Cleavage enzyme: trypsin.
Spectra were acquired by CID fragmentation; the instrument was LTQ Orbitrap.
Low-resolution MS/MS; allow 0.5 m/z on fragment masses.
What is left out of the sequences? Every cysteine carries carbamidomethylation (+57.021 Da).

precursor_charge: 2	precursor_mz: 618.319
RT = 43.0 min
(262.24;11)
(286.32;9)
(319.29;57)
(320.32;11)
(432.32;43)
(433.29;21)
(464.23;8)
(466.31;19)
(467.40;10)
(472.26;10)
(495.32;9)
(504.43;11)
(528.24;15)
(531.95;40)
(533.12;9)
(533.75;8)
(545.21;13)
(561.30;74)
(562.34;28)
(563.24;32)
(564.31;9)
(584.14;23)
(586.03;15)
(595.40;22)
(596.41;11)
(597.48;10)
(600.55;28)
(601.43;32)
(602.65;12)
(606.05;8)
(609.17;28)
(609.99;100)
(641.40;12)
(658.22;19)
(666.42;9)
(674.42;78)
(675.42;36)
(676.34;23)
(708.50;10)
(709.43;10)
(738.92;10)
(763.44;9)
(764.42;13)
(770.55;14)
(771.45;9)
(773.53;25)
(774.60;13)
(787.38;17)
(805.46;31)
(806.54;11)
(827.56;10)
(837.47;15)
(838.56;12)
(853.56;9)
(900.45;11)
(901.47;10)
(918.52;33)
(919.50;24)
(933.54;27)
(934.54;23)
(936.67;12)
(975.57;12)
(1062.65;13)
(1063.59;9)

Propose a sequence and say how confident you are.
AVEVELEYQR
Chance of being right: 0.99

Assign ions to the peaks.
- 466.31: y3
- 528.24: b5
- 595.40: y4
- 596.41: y4 M+1
- 641.40: b6
- 708.50: y5
- 770.55: b7
- 771.45: b7 M+1
- 837.47: y6
- 933.54: b8
- 936.67: y7

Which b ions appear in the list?
b5, b6, b7 and b8.